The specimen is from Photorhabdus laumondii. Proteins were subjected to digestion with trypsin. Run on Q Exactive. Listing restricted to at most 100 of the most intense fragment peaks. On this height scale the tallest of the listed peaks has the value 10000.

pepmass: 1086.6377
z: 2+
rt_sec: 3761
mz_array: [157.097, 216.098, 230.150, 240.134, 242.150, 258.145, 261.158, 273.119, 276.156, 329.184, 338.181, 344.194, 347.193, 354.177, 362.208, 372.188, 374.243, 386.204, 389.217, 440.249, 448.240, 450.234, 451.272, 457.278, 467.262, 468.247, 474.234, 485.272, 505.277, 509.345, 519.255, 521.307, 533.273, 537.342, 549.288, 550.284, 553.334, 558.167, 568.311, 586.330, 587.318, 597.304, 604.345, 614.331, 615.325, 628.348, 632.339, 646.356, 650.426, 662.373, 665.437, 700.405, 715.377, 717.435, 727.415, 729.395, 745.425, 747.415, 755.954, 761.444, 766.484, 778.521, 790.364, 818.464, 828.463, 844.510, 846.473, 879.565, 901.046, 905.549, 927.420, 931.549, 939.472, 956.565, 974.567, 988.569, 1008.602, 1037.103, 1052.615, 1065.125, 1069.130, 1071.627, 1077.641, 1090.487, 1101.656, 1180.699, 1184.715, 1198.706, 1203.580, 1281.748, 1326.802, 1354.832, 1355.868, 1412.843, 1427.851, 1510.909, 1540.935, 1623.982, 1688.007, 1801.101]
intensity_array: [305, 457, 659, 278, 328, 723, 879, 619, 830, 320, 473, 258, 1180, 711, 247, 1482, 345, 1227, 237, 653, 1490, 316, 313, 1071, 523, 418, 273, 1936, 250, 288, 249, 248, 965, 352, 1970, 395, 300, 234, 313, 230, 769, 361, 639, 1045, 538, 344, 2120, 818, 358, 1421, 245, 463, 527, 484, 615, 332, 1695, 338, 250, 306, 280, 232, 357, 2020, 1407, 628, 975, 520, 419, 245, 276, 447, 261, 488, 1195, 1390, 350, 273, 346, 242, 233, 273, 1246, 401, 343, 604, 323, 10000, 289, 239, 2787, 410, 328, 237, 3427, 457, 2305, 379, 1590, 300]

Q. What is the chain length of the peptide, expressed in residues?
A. Residue count: 21.

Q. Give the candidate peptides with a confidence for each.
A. VGSQLFLTKPLGIGVLTTAEK (0.99)

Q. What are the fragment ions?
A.
mz,ion
157.097,b2
216.098,internal-SQ
230.150,internal-TK
242.150,internal-QL
258.145,y2-H2O
261.158,internal-LF
273.119,internal-GSQ
276.156,y2
329.184,y3-H2O
344.194,a4
347.193,y3
354.177,b4-H2O
362.208,internal-FLT
372.188,b4
374.243,internal-LFL
386.204,internal-GSQL
389.217,internal-QLF
448.240,y4
457.278,a5
467.262,b5-H2O
468.247,b5-NH3
485.272,b5
537.342,internal-PLGIGV
549.288,y5
550.284,y5 iso1
604.345,a6
614.331,b6-H2O
615.325,b6-H2O iso1
632.339,b6
662.373,y6
717.435,a7
727.415,b7-H2O
745.425,b7
755.954,b15^2
761.444,y7
818.464,y8
828.463,b8-H2O
844.510,y16^2
846.473,b8
901.046,y17^2
931.549,y9
956.565,b9-H2O
974.567,b9
988.569,y10
1008.602,y19^2
1037.103,y20^2
1071.627,b10
1077.641,prec-H2O^2
1101.656,y11
1180.699,y12-H2O
1184.715,b11
1198.706,y12
1326.802,y13
1427.851,y14
1510.909,b15
1540.935,y15
1623.982,b16
1688.007,y16
1801.101,y17